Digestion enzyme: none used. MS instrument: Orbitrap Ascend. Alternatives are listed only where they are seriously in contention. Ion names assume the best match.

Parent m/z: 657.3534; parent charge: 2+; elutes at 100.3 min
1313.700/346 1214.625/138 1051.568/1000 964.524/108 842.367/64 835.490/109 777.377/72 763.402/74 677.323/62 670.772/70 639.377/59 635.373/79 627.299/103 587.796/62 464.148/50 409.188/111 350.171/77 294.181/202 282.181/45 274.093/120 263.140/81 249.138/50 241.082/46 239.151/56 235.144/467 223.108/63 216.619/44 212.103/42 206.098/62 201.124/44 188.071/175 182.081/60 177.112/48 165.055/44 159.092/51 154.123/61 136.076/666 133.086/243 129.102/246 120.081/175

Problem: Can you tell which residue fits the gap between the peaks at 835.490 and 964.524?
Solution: The residue matching the gap of 129.034 is glutamate (E), residue mass 129.043.

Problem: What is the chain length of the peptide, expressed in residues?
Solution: Its length is 11 residues.

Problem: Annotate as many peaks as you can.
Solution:
294.181: y2
635.373: y5
835.490: y7
964.524: y8
1051.568: y9
1214.625: y10
263.140: b2
350.171: b3
235.144: a2
1313.700: parent
201.124: TV internal
120.081: imm F
136.076: imm Y

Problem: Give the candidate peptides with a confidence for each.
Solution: VYSETVDLIKF
Probability: 0.99

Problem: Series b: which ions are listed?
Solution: b2 and b3.

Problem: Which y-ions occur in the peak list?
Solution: y2, y5, y7, y8, y9 and y10.

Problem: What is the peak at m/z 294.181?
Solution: Ion y2 is the peak at m/z 294.181: the last 2 residues (KF), charge 1+.